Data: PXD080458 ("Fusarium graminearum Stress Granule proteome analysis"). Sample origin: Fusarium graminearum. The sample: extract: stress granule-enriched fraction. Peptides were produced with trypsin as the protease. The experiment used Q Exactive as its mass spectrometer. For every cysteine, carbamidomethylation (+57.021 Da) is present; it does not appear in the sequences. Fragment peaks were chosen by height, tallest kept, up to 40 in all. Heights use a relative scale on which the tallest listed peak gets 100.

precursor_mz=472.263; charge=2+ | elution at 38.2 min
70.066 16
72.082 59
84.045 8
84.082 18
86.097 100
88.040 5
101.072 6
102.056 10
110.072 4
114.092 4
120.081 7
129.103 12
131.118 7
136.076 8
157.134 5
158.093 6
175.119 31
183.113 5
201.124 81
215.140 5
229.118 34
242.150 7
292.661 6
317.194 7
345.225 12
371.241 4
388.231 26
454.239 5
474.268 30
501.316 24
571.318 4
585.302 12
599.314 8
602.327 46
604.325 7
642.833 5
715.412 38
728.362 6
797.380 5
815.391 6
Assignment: DLLQEAVR 99%
PTMs: none
Elemental formula: C40H70N12O14
Calculated mass: 942.5134 Da
Intensity explained: 71%
Bonds covered: 5 of 7
From protein: N-acetyltransferase domain-containing protein (FUG_LOCUS89334, A0A2H3HST8)
Location: 266-273
Taxon: Gibberella zeae
Order not shown by the fragments: D1-L2, A6-V7
Peak identities: 175.119: y1, 345.225: y3, 474.268: y4, 602.327: y5, 715.412: y6, 229.118: b2, 158.093: y1-NH3, 585.302: y5-NH3, 292.661: y5-H2O++, 88.040: a1, 201.124: a2, 242.150: int(LQ), 72.082: imm V, 84.045: imm E-H2O, 86.097: imm L/I, 101.072: imm Q, 102.056: imm E